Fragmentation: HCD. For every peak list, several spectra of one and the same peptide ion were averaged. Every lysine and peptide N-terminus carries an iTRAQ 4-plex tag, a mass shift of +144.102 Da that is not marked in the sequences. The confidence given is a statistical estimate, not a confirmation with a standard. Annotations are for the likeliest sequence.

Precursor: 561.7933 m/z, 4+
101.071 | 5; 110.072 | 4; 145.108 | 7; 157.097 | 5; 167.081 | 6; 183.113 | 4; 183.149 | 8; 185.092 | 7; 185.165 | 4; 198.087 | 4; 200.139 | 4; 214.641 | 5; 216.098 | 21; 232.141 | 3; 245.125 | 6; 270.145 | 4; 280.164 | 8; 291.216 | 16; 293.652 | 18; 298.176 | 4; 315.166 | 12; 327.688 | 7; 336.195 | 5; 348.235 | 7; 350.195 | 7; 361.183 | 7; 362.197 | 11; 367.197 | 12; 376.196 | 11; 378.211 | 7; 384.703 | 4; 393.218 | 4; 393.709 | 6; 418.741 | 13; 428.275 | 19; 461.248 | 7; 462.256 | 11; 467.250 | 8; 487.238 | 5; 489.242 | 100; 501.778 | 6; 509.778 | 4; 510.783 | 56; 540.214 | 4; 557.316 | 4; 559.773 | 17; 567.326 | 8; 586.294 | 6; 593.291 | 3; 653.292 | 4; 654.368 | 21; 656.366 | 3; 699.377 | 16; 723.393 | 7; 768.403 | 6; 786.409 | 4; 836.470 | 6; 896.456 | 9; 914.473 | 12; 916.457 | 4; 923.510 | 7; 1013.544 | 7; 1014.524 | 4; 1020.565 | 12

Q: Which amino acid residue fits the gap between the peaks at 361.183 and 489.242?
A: They sit 128.059 apart, and that matches glutamine (Q) (residue mass 128.059).

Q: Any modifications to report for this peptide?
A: Yes, the peptide carries phosphorylation on S13.

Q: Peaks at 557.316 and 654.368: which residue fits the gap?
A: The match is proline (P): gap 97.052, residue mass 97.053.

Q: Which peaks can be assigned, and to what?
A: {"y1": 291.22, "y2": 428.28, "y2^2": 214.64, "y3": 557.32, "y4": 654.37, "y4^2": 327.69, "y8^2": 559.77, "b1": 232.14, "b2": 361.18, "b3": 489.24, "b4": 586.29, "b5": 699.38, "b6": 786.41, "b7": 914.47, "b8": 1013.54, "y5-98": 723.39, "y5-98^2": 362.20, "y6-98": 836.47, "y6-98^2": 418.74, "y7-98": 923.51, "y7-98^2": 462.26, "y8-98": 1020.57, "y8-98^2": 510.78, "y9-98^2": 567.33, "b6-18": 768.40, "b7-18": 896.46, "a3": 461.25, "internal PS-28": 157.10, "internal PS-18": 167.08, "internal PS": 185.09, "internal SQ-18": 198.09, "internal SQ": 216.10, "internal PLS-18": 280.16, "internal PLS": 298.18, "internal SQV": 315.17, "imm Q": 101.07, "imm H": 110.07, "cleaved tag": 145.11}

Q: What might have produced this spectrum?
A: SEQPLSQVLPSLS(ph)PEHK
Reliability: 0.99

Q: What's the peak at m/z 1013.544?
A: That's b8 at m/z 1013.544, in other words the first 8 residues (SEQPLSQV), charge 1+.